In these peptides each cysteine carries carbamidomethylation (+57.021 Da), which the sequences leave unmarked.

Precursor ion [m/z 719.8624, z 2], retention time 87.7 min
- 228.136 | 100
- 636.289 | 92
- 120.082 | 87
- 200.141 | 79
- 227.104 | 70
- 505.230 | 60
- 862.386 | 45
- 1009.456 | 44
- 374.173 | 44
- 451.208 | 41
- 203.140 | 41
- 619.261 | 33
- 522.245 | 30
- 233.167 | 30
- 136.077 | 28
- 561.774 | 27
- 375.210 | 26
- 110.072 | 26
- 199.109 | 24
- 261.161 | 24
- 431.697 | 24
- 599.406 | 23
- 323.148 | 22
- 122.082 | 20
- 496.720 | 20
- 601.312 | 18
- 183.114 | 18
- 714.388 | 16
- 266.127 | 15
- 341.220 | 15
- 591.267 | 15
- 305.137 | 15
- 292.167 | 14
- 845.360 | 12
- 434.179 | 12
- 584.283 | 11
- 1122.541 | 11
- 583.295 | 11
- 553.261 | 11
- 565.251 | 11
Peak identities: {"228.136": "int. LN", "636.289": "b6", "120.082": "imm. F", "200.141": "int. LN-CO", "227.104": "int. PE", "505.230": "b9 2+", "862.386": "b8", "1009.456": "b9", "374.173": "int. PEF", "451.208": "b4", "203.140": "y2", "619.261": "b6-NH3", "522.245": "b5", "233.167": "int. FL-CO", "561.774": "b10 2+", "110.072": "imm. H", "199.109": "int. PE-CO", "261.161": "int. FL", "431.697": "b8 2+", "323.148": "b3", "496.720": "b9-NH3 2+", "714.388": "int. PEFLNL", "266.127": "int. HQ", "341.220": "int. LNL", "305.137": "b3-H2O", "845.360": "b8-NH3", "434.179": "b4-NH3", "1122.541": "b10", "553.261": "b10-NH3 2+"}
Proposed sequence: ANHQANPEFLNLA (secure, 99%)
Precursor error: +7.1 ppm
Share of listed intensity explained: 85%
Bond coverage: 8 of 12
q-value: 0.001
Observed mass: 1437.710 Da
Peptide ends: one end was not made by the enzyme
Order not shown by the fragments: A1-H3, P7-E8, L12-A13

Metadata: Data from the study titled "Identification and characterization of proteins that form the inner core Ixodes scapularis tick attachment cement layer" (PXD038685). Species in the dataset: Ixodes scapularis and Oryctolagus cuniculus. Recorded for this sample: extract: urea protein extract, trypsin digest. Digestion enzyme: trypsin. Note that the instrument was Q Exactive HF.